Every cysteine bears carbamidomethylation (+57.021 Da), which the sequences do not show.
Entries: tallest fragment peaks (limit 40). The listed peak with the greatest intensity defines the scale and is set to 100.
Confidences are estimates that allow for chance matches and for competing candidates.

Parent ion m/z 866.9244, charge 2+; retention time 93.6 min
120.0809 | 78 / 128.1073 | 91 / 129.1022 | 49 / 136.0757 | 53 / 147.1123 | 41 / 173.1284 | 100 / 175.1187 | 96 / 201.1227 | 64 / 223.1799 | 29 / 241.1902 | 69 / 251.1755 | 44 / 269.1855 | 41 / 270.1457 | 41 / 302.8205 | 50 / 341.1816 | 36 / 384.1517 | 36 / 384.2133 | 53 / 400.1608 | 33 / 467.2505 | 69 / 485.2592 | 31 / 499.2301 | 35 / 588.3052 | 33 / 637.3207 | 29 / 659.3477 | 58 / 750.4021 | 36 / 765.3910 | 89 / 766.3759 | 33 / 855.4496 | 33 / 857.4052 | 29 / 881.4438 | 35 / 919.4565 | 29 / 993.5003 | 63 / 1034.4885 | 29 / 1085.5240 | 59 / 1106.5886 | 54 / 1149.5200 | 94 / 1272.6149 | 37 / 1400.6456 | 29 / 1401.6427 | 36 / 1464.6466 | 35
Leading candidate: [+42.0106]-LLDTVDDM[+15.9949]LANDIAR
Estimated confidence: likely
Could also be: none in contention
Interpreted peaks:
- a1, 128.1073
- y1, 175.1187
- a2, 241.1902
- b2-18, 251.1755
- b2, 269.1855
- b3, 384.2133
- b4-18, 467.2505
- b4, 485.2592
- y5, 588.3052
- y6, 659.3477
- y8, 919.4565
- y9, 1034.4885
- y10-64, 1085.5240
- y10, 1149.5200
- y13, 1464.6466

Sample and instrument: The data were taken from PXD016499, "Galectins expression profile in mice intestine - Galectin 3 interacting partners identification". Taxon: Mus musculus. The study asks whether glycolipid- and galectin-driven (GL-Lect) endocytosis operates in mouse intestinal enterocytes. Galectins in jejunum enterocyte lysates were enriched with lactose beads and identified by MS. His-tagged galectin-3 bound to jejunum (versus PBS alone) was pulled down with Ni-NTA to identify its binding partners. The sample: strain: C57BL/6; material: jejunum enterocytes. Digest: trypsin. Fragmentation type: HCD.